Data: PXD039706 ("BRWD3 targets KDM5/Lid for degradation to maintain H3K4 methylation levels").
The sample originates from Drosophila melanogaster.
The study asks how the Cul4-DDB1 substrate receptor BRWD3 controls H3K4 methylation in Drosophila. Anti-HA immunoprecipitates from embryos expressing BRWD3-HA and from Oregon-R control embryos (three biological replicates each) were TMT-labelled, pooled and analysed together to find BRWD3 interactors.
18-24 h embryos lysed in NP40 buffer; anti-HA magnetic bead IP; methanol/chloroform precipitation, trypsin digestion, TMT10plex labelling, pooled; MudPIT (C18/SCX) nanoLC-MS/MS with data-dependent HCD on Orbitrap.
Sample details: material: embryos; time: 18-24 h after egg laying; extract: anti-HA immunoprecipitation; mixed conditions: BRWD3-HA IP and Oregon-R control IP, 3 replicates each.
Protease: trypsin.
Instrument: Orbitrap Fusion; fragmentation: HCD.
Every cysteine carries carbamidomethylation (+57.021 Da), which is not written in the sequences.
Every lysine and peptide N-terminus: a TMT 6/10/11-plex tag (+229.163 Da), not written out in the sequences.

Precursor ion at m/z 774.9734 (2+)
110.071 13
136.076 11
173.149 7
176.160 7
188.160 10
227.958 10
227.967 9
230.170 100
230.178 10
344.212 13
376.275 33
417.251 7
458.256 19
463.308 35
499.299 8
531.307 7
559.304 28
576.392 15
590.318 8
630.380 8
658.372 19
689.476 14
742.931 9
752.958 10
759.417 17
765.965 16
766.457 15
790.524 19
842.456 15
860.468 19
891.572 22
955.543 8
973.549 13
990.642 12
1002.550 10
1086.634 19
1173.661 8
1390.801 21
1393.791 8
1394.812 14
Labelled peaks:
m/z 376.275: y1 +K
m/z 463.308: y2 +S
m/z 576.392: y3 +L
m/z 689.476: y4 +L
m/z 790.524: y5 +T
m/z 891.572: y6 +T
m/z 990.642: y7 +V
m/z 344.212: b1 +N
m/z 458.256: b2 +N
m/z 559.304: b3 +T
m/z 658.372: b4 +V
m/z 759.417: b5 +T
m/z 860.468: b6 +T
m/z 973.549: b7 +L
m/z 1086.634: b8 +L
m/z 1173.661: b9 +S
m/z 842.456: b6-H2O
m/z 955.543: b7-H2O
m/z 531.307: a3
m/z 630.380: a4
m/z 765.965: precursor-H2O^2
m/z 766.457: precursor-NH3^2
m/z 230.170: tag ion
Sequence: NNTVTTLLSK
Match confidence: firm, 99%
Modified residues: only the fixed ones
Precursor mass error: +2.2 ppm
Backbone bonds with an ion: 9 of 9
Residues the ladder does not order: none